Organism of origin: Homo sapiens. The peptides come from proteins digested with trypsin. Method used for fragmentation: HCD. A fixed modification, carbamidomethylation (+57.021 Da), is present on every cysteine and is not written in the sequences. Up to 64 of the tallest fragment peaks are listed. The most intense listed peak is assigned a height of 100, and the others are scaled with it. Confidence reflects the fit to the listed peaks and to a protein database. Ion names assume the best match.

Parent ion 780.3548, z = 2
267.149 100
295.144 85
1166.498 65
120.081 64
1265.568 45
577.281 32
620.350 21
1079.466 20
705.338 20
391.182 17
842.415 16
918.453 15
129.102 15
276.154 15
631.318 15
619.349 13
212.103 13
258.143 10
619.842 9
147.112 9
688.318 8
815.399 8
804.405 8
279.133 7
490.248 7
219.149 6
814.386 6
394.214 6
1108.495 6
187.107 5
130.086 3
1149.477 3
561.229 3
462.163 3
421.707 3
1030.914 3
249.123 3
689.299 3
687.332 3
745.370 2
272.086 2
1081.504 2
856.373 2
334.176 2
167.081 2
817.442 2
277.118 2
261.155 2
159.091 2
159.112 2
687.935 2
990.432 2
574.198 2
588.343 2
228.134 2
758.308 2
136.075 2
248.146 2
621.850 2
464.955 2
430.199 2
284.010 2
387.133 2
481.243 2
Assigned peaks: [(147.112, "y1"), (276.154, "y2"), (391.182, "y3"), (490.248, "y4"), (577.281, "y5"), (705.338, "y6"), (804.405, "y7"), (1079.466, "y9"), (1166.498, "y10"), (1265.568, "y11"), (295.144, "b2"), (394.214, "b3"), (481.243, "b4"), (129.102, "y1-H2O"), (130.086, "y1-NH3"), (258.143, "y2-H2O"), (687.332, "y6-H2O"), (688.318, "y6-NH3"), (1149.477, "y10-NH3"), (267.149, "a2"), (159.112, "int. VS-CO"), (187.107, "int. VS"), (228.134, "int. VQ"), (334.176, "int. FVS"), (462.163, "int. VSCN(+0.98)"), (120.081, "immonium F")]
Ranking: {"FFVSCN(+0.98)VQSVDEK": "99%"}
Mods: deamidation on N6
Chemical formula: C68H102N16O24S
Theoretical neutral mass: 1558.6974 Da
Precursor mass error: -1.5 ppm
Share of listed intensity explained: 74%
Bond coverage: 10 of 12
Taxon: Homo sapiens
Precursor neutral mass: 1558.695 Da
Residues the ladder does not order: C5-N6